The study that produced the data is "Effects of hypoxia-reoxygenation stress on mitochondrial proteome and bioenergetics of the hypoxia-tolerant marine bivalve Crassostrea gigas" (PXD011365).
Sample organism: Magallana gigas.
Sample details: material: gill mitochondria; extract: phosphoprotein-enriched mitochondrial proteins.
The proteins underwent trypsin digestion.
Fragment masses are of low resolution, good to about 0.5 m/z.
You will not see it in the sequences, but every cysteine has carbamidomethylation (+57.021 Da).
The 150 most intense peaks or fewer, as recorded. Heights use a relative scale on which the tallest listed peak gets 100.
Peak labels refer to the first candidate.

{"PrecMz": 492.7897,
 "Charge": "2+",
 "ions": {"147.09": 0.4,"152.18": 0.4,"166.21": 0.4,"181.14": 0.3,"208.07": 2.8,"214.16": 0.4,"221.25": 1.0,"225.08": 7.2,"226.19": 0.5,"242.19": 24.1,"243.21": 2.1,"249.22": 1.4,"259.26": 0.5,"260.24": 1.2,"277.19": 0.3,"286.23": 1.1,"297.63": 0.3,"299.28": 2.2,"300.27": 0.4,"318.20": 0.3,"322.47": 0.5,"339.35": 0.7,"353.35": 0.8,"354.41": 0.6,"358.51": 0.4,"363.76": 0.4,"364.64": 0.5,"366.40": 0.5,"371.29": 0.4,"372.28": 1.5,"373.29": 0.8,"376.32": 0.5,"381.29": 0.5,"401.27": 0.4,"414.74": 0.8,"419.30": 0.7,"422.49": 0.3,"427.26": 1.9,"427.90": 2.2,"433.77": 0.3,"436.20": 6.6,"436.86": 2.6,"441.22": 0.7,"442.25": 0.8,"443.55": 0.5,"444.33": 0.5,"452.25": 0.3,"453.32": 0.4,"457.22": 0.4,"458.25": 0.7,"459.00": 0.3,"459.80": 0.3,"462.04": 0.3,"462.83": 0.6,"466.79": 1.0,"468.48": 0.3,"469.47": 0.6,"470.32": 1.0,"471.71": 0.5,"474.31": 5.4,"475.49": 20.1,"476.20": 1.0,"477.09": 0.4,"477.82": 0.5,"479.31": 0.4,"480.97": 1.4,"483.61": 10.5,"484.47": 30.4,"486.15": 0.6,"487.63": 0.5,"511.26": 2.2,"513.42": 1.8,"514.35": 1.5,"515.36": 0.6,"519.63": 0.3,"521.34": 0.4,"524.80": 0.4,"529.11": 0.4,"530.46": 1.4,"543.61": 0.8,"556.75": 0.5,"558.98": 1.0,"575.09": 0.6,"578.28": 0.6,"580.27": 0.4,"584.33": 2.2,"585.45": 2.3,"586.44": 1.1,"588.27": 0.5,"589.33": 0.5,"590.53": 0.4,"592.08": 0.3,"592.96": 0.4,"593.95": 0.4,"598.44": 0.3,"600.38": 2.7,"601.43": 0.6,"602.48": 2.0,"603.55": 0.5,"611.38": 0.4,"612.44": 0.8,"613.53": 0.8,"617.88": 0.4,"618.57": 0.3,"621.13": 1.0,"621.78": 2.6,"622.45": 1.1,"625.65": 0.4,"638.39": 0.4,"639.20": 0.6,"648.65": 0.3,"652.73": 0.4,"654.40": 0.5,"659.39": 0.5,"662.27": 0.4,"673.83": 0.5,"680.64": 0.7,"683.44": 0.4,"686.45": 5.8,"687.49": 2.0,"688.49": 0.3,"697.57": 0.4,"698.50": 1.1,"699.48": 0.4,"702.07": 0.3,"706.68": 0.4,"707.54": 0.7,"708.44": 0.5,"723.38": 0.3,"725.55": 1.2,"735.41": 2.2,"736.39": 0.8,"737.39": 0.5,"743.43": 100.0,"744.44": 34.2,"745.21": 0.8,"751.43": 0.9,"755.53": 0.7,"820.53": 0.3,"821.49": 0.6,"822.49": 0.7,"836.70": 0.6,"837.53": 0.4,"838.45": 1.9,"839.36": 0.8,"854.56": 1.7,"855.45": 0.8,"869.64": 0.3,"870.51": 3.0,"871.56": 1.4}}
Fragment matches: y4 = 474.31, y6 +PD = 686.45, y7 +G = 743.43, y8 2+ +Q = 436.20, b2 +LQ = 242.19, b3 +G = 299.28, b5 +PD = 511.26, b2-NH3 = 225.08, a6 = 584.33, p-H2O 2+ = 483.61, y6 M+1 = 687.49, y7 M+1 = 744.44
What it could be:
  LQGPDTLLK [almost certain]
Mods: none; Theoretical neutral mass: 983.5651 Da; Precursor error: -0.3 ppm; Intensity explained: 57%; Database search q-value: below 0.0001; Residues whose order the peaks leave open: P4-D5, T6-K9